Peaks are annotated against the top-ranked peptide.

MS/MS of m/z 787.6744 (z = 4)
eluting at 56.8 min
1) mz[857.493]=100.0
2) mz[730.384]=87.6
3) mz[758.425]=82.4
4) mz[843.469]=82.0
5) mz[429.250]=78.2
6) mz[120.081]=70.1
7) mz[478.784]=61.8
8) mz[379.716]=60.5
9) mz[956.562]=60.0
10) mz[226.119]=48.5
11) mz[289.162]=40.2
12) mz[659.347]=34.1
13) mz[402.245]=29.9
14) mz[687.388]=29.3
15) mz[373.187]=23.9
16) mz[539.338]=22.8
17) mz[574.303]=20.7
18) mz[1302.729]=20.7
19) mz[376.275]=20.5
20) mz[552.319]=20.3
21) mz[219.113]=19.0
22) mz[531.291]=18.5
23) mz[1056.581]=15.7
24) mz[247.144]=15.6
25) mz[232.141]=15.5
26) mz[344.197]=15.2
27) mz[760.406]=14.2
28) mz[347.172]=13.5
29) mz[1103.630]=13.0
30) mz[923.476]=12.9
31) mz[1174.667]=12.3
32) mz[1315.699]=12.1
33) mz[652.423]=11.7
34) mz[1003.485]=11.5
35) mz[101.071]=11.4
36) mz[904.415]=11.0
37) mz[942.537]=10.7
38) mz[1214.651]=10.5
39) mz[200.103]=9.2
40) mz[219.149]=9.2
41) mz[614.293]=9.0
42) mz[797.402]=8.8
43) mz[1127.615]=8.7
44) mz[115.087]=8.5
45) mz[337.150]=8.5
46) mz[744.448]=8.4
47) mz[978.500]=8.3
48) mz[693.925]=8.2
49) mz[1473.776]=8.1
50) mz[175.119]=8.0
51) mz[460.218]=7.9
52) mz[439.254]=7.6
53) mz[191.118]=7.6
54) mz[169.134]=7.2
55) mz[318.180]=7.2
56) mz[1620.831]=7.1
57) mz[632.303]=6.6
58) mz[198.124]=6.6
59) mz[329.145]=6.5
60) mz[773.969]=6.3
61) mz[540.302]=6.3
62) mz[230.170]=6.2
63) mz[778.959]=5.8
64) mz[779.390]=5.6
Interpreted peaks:
101.071: immonium Q
120.081: immonium F
175.119: y1
191.118: int(FA-CO)
198.124: int(QP-CO)
200.103: int(AQ)
219.113: int(FA)
219.149: int(VF-CO)
226.119: int(QP)
230.170: intact tag
232.141: y2
247.144: int(VF)
289.162: y3
318.180: int(VFA)
329.145: int(AQE)
347.172: int(FAQ)
373.187: int(PQF)
402.245: y4
460.218: int(PQFS)
531.291: y5
574.303: b3
632.303: int(PQFSAT)
659.347: y6
687.388: b4
730.384: y7
758.425: b5
843.469: y8
857.493: b6
923.476: y18 2+
942.537: y9
956.562: b7
978.500: y19-H2O 2+
1056.581: y10
1103.630: b8
1127.615: y11
1174.667: b9
1214.651: y12
1302.729: b10
1315.699: y13
1473.776: y15
1620.831: y16
First choice: [TMT6plex]-TENIAVVFAQPQFSATSANVIAQEIGGR
Confidence: near certain, 99%
Mods: a TMT 6/10/11-plex tag on the N-terminus
Monoisotopic mass: 3146.6563 Da
Precursor error: +3.9 ppm
Intensity explained: 71%
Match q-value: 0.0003
Order not shown by the fragments: T1-N3, P11-Q12, S14-A15

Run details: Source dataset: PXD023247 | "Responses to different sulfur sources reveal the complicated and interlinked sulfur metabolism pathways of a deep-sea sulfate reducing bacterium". Material from Oceanidesulfovibrio marinus was analysed. Experimental condition: run type: fraction series; strain: CS1; material: cells. Enzyme used for proteolysis: trypsin. The peptide ions were fragmented by HCD; the mass spectrometer was Q Exactive Plus.